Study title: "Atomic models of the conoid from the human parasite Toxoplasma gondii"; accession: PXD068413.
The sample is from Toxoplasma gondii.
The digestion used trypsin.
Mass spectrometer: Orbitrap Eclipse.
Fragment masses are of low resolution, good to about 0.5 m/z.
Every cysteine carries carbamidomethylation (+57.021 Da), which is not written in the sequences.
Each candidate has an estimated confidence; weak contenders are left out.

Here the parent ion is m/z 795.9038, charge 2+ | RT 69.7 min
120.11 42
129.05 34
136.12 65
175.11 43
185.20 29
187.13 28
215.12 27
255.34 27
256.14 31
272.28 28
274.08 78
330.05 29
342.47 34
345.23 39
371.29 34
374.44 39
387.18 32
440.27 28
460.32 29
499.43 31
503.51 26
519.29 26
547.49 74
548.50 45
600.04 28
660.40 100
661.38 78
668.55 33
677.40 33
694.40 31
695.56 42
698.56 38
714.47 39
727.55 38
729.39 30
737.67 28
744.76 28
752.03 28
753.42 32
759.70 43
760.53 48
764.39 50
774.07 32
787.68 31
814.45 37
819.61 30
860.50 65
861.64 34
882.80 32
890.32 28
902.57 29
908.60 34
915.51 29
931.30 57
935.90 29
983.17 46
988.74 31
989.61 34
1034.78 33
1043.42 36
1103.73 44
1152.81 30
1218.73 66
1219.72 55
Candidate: ASDVDDQTVISALTR (prob. 0.99)
Formula: C65H111N19O27 | Theoretical neutral mass: 1589.7897 Da | Mass error: +2.1 ppm | Backbone bonds with an ion: 11 of 14 | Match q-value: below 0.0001 | Protein: Uncharacterized protein (TGME49_308940, S8EZ33) | Protein's organism: Toxoplasma gondii | Residues whose order the peaks leave open: S2-D3, A12-T14
Explained peaks:
m/z 175.11: y(1)
m/z 460.32: y(4)
m/z 547.49: y(5)
m/z 660.40: y(6)
m/z 759.70: y(7)
m/z 860.50: y(8)
m/z 988.74: y(9)
m/z 1103.73: y(10)
m/z 1218.73: y(11)
m/z 760.53: y(14)²⁺
m/z 274.08: b(3)
m/z 931.30: b(9)
m/z 256.14: b(3)-H2O
m/z 861.64: y(8) 13C
m/z 1219.72: y(11) 13C